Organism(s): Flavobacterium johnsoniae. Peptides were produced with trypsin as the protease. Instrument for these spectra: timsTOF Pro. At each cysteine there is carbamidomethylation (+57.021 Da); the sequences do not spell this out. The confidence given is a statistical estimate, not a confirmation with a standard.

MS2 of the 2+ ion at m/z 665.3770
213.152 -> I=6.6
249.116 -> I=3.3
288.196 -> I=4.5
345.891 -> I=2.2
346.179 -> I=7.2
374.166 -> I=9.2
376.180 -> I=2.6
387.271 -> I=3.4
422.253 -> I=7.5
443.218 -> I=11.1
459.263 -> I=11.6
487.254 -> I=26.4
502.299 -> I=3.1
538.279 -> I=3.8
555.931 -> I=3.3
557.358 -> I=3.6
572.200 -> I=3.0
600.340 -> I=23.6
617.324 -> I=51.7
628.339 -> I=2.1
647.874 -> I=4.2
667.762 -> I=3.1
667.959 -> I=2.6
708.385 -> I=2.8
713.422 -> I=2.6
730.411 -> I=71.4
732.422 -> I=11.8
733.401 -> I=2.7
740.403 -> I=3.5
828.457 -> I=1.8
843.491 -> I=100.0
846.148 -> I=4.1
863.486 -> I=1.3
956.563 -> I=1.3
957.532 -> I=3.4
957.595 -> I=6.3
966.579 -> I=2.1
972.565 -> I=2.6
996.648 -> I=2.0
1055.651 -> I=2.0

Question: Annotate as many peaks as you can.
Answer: 387.271 y3 +VIR | 502.299 y4 +D | 617.324 y5 +D | 730.411 y6 +I | 843.491 y7 +L | 422.253 y7^2+ | 956.563 y8 +I | 1055.651 y9 +V | 374.166 b3 +[Gln->pyro-Glu]-QYV | 487.254 b4 +I | 600.340 b5 +L | 713.422 b6 +I | 828.457 b7 +D | 346.179 a3 | 459.263 a4

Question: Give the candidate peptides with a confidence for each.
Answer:
#1 [Gln->pyro-Glu]-QYVILIDDVIR, almost certain

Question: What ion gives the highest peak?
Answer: The peak at m/z 843.491 belongs to y7, i.e. the last 7 residues (LIDDVIR), charge 1+.

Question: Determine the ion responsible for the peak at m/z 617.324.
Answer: m/z 617.324 corresponds to y5, i.e. the last 5 residues (DDVIR), charge 1+.

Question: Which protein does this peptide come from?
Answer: Polyphosphate kinase (ppk, A0A1M5IBI1), residues 193 to 203.

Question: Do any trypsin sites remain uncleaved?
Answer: It has none.